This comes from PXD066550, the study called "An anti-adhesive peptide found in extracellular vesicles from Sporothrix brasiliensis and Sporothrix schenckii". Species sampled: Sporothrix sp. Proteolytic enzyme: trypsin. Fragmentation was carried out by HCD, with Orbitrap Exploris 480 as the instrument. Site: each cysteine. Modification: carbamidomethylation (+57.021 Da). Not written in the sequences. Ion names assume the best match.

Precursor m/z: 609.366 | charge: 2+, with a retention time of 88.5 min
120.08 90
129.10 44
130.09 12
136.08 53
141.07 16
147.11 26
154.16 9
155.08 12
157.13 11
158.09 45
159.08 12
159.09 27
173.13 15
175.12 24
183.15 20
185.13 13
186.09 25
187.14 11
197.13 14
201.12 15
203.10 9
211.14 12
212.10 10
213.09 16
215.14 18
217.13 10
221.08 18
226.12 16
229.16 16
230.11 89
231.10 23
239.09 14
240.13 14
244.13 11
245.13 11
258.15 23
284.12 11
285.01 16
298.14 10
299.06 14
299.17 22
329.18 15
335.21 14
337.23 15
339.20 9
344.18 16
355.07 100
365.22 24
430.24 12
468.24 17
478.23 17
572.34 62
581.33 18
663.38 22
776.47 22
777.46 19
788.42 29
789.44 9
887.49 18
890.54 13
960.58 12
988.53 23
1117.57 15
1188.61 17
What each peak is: 147.11 is y1 +K, 365.22 is y3 +FA, 663.38 is y7, 776.47 is y8 +L, 960.58 is y10 +AL, 159.08 is b2 +TG, 258.15 is b3 +V, 329.18 is b4 +A, 129.10 is y1-H2O, 130.09 is y1-NH3, 201.12 is y2-NH3, 141.07 is b2-H2O, 240.13 is b3-H2O, 186.09 is internal GAG, 299.17 is internal LGAG, 120.08 is imm(F)
Possible identities:
1. TGVALLGAGIFAK [very strong]
Modifications: none | Monoisotopic mass: 1216.7180 Da | Explained intensity: 28% | Bond coverage: 7 of 12 | From protein: Uncharacterized protein (SEUCBS140593_010027, A0ABP0CZT2) | Location: 2-14